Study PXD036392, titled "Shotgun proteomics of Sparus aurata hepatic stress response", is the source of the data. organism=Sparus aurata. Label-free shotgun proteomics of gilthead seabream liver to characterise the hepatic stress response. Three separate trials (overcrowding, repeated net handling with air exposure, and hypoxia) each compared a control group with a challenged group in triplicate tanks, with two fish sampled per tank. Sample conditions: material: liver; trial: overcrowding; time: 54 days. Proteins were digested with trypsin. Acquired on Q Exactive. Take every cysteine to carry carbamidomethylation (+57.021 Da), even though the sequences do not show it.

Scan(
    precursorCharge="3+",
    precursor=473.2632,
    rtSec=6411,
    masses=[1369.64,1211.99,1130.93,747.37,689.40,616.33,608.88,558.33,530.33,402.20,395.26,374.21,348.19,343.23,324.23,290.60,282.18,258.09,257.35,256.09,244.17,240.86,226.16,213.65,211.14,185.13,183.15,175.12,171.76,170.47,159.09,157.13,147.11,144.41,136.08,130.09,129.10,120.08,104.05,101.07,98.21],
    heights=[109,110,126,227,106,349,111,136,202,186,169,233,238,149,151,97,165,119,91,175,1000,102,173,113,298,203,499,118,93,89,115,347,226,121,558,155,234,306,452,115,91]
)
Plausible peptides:
#1 ALYPIIMGSEVPK - confident, 99%
Modifications: none; Chemical formula: C66H108N14O18S; Calculated monoisotopic mass: 1416.7687 Da; Explained intensity: 67%; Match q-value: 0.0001; Protein match: glutathione transferase (gstt1a, A0A671X715); Observed mass: 1416.768 Da; Residues the ladder does not order: A1-L2, P4-I5, G8-E10
Assigned peaks:
y1	147.11
y2	244.17
y3	343.23
y6	616.33
y7	747.37
b2	185.13
b3	348.19
b5	558.33
y1-H2O	129.10
y1-NH3	130.09
y2-H2O	226.16
a2	157.13
a5	530.33
int PI-CO	183.15
int PI	211.14
int PII	324.23
int LYP	374.21
M immonium	104.05
Y immonium	136.08